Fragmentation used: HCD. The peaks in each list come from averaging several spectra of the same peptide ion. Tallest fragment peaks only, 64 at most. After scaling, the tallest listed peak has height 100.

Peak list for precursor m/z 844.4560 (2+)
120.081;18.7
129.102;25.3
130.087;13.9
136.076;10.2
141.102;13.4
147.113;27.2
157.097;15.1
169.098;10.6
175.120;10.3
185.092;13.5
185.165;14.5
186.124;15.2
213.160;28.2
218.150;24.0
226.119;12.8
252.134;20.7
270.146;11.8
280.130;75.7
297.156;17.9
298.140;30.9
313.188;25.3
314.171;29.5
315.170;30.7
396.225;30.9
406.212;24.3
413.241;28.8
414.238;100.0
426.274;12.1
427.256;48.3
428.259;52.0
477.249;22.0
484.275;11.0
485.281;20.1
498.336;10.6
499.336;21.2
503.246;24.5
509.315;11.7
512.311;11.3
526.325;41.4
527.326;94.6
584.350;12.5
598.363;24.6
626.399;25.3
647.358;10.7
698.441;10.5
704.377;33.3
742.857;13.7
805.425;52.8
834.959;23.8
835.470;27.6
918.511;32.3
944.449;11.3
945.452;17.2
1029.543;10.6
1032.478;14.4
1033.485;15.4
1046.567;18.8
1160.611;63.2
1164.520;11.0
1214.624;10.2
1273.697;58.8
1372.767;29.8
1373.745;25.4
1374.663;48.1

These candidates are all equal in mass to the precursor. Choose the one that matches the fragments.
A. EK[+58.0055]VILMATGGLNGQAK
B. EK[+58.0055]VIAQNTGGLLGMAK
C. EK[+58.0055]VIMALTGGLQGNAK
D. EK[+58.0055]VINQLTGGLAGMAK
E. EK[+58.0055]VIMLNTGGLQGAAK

Best fit: D

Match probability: 0.99
Fragment annotation:
ion	m/z
y1-18	129.102
y1-17	130.087
y1	147.113
y2	218.150
b2-18	298.140
y4	406.212
y5	477.249
y7	647.358
y8	704.377
y9	805.425
y10	918.511
y11-17	1029.543
y11	1046.567
y12	1160.611
y13	1273.697
y14	1372.767